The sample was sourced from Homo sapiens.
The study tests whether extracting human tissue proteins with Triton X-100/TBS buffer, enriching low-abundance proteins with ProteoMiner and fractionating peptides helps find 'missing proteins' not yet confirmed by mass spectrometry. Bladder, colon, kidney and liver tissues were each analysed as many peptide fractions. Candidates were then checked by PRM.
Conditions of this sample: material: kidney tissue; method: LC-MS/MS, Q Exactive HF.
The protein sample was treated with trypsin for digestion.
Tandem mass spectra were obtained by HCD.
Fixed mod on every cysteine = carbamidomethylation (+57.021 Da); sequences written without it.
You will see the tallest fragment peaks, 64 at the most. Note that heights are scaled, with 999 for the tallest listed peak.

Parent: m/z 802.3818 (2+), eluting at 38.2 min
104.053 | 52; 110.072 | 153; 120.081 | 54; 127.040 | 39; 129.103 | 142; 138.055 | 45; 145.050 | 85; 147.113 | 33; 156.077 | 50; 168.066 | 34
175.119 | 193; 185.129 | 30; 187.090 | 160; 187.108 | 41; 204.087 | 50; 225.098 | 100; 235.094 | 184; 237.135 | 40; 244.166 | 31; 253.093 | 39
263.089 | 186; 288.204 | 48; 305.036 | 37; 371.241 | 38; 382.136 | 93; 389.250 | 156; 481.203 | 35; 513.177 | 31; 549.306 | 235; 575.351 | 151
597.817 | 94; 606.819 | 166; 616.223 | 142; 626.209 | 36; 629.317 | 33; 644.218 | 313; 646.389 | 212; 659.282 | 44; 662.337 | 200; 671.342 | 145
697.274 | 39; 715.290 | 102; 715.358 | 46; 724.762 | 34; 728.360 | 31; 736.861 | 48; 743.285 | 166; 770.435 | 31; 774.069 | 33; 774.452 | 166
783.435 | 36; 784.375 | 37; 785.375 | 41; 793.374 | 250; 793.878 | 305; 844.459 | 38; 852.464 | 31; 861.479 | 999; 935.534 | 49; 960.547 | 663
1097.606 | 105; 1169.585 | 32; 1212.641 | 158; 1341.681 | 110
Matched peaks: 175.119 [y1], 288.204 [y2], 389.250 [y3], 575.351 [y5], 646.389 [y6], 774.452 [y7], 861.479 [y8], 960.547 [y9], 1097.606 [y10], 549.306 [y10(2+)], 1212.641 [y11], 606.819 [y11(2+)], 1341.681 [y12], 671.342 [y12(2+)], 736.861 [y13(2+)], 263.089 [b2], 644.218 [b5], 743.285 [b6], 371.241 [y3-H2O], 844.459 [y8-NH3], 597.817 [y11-H2O(2+)], 662.337 [y12-H2O(2+)], 626.209 [b5-H2O], 235.094 [a2], 616.223 [a5], 715.290 [a6], 793.374 [precursor-H2O(2+)], 187.108 [internal-VS], 225.098 [internal-N[Deamidated]H-CO], 237.135 [internal-HV], 253.093 [internal-N[Deamidated]H], 382.136 [internal-EN[Deamidated]H], 481.203 [internal-EN[Deamidated]HV], 513.177 [internal-MEN[Deamidated]H], 104.053 [immonium M], 110.072 [immonium H], 793.878 [precursor-H2O(2+)+i]
Top candidate: MMEN[Deamidated]HVSQASVTIR (prob. 99%)
Elemental formula: C65H110N20O23S2
Monoisotopic mass: 1602.7494 Da
Precursor mass error: -0.2 ppm
Matched intensity: 83%
Bonds covered: 12 of 13